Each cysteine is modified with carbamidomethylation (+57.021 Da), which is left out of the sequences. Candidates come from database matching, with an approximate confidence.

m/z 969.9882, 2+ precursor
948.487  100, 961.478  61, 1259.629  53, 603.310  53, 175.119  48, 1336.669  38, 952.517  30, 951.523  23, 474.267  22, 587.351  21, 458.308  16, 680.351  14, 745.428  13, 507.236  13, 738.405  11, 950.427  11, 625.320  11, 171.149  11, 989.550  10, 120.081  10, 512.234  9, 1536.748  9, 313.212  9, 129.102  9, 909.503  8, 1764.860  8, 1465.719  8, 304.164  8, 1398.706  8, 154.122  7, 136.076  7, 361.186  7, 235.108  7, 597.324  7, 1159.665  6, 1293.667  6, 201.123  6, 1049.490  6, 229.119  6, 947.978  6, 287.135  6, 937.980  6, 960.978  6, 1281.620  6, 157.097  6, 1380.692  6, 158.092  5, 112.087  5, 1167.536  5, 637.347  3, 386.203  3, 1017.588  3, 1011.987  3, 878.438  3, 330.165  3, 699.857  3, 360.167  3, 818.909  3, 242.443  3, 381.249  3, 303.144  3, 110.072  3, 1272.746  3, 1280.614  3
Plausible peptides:
1. [Carbamyl]-LFGYRPLVTMDEAVER [90%]
PTMs: carbamylation on the N-terminus
Precursor mass error: -2.6 ppm
Matched intensity: 54%
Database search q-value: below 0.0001
Protein match: Sterol-4-alpha-carboxylate 3-dehydrogenase, decarboxylating (Nsdhl, Q9R1J0)
Residues the ladder does not order: Y4-R5, P6-L7, T9-D11, V14-E15
Peak identities:
175.119,y1
474.267,y4
603.310,y5
950.427,y8
1049.490,y9
1259.629,y11
157.097,b1
304.164,b2
361.186,b3
680.351,b5
989.550,b8
1336.669,b11
1465.719,b12
1536.748,b13
1764.860,b15
158.092,y1-NH3
287.135,y2-NH3
386.203,y3-NH3
1398.706,y12-NH3
699.857,y12-NH3++
129.102,a1
960.978,parent-H2O++
961.478,parent-NH3++
201.123,internal VT
229.119,internal VE
112.087,imm. R-NH3
120.081,imm. F
136.076,imm. Y

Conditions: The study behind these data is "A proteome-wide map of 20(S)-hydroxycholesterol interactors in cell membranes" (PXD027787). Sampled organism(s): Mus musculus. Conditions of this sample: strain: NIH3T3; material: cell lysate; extract: biotinylated 20(S)-hydroxycholesterol probe pulldown. Digestion: trypsin. Fragmentation mode: HCD.